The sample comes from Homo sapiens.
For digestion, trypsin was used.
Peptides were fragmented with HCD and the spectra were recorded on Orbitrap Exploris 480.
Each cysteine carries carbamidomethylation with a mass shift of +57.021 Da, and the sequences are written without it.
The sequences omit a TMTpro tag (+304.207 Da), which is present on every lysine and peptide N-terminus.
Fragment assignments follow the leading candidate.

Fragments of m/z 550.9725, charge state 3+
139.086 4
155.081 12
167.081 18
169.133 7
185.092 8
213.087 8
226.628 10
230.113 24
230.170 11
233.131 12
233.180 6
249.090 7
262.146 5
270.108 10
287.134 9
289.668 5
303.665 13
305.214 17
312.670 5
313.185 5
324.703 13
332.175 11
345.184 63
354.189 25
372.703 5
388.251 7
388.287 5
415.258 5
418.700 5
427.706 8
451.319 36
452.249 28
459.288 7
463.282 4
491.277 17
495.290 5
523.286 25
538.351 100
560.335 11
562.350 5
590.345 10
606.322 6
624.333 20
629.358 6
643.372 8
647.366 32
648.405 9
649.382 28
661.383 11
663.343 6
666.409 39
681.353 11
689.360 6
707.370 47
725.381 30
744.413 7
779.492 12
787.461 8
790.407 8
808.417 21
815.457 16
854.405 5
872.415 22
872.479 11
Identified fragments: TM[+15.9949] internal = 249.090, intact tag = 305.214, y3-H2O++ = 324.703, y1 = 451.319, b1 = 452.249, b2-CH4SO = 459.288, a2 = 495.290, b2 = 523.286, y2 = 538.351, b3-CH4SO = 560.335, b3-H2O = 606.322, b3 = 624.333, y3-H2O = 648.405, y3-NH3 = 649.382, b4-CH4SO = 661.383, y3 = 666.409, b4-H2O = 707.370, b4 = 725.381, y4 = 779.492, b5-CH4SO = 808.417, b5-H2O = 854.405, b5 = 872.415
Possible peptides: {"M[+15.9949]ATTM[+15.9949]IQSK": "99%"}
Mods: oxidation on M1 and oxidation on M5 | Chemical formula: C57[13C]14H125N13[15N]4O22S2 | Calculated mass: 1649.8978 Da | Error: -1.3 ppm | Bonds covered: 8 of 8 | From protein: Inter-alpha-trypsin inhibitor heavy chain H2 (ITIH2, P19823) | Position in protein: 85-93 | Observed mass: 1649.896 Da | Stretches of unproven order: none